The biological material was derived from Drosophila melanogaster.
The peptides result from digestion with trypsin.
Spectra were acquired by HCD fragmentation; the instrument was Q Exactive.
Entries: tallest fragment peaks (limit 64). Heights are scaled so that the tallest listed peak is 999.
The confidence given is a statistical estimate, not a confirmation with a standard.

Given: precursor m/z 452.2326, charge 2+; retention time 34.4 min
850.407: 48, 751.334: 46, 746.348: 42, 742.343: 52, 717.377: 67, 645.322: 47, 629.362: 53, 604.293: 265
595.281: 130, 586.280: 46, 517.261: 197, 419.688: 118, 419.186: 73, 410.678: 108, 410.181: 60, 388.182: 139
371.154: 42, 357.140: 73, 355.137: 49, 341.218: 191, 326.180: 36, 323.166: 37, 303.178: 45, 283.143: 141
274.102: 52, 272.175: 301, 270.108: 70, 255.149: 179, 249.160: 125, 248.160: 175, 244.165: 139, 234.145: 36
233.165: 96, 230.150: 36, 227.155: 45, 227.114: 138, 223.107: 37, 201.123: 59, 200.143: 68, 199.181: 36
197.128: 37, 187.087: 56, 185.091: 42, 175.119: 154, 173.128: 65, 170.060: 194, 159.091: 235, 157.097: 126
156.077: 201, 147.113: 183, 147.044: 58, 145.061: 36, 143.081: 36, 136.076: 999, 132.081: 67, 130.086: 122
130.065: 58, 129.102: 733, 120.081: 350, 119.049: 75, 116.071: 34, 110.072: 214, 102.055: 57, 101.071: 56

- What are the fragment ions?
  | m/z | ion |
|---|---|
| 147.113 | y1 +K |
| 248.160 | y2 +T |
| 517.261 | y5 +PGD |
| 604.293 | y6 +S |
| 717.377 | y7 +I |
| 129.102 | y1-H2O |
| 130.086 | y1-NH3 |
| 230.150 | y2-H2O |
| 586.280 | y6-H2O |
| 272.175 | a2 |
| 270.108 | internal-PGD |
| 274.102 | internal-GDT |
| 357.140 | internal-SPGD |
| 371.154 | internal-PGDT |
| 159.091 | immonium W |

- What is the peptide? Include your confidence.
  * WISPGDTK (confident, 99%)

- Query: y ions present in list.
  y1, y2, y5, y6 and y7.